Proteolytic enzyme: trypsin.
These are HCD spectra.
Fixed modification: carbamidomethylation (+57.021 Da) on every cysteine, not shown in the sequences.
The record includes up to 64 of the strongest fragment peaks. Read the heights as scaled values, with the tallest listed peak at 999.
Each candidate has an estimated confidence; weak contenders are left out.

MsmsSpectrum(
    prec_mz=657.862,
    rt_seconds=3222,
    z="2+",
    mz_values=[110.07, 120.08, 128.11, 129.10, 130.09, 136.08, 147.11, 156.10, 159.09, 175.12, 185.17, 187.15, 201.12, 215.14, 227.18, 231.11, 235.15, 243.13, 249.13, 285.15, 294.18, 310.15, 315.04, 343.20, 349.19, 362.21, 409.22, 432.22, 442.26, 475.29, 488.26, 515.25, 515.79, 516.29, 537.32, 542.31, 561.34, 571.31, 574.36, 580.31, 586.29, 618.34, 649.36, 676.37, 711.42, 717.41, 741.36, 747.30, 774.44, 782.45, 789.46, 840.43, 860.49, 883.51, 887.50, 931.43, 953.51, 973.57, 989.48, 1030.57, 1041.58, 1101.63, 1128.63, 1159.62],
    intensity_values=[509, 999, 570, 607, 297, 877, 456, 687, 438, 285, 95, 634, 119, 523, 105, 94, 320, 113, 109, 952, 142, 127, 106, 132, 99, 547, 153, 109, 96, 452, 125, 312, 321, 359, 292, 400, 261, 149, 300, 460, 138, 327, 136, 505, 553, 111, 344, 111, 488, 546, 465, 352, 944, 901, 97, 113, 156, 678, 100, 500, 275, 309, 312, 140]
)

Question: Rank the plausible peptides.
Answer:
#1 [Acetyl]-LEFTAHVLSQK (almost certain, 99%)

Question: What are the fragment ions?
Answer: y1 +K (147.11); y3 +SQ (362.21); y4 +L (475.29); y5 +V (574.36); y6 +H (711.42); y7 +A (782.45); y8 +T (883.51); y8^2 (442.26); y9 +F (1030.57); y9^2 (515.79); y10 +E (1159.62); y10^2 (580.31); b1 +[Acetyl]-L (156.10); b2 +E (285.15); b3 +F (432.22); b6 +TAH (741.36); b7 +V (840.43); b8 +L (953.51); y1-H2O (129.10); y1-NH3 (130.09); y10-H2O^2 (571.31); b4-H2O (515.25); b5-H2O (586.29); a1 (128.11); internal-LS (201.12); internal-FT-H2O (231.11); internal-FT (249.13); internal-TAH (310.15); imm(H) (110.07); imm(F) (120.08); y9^2 isotope (516.29)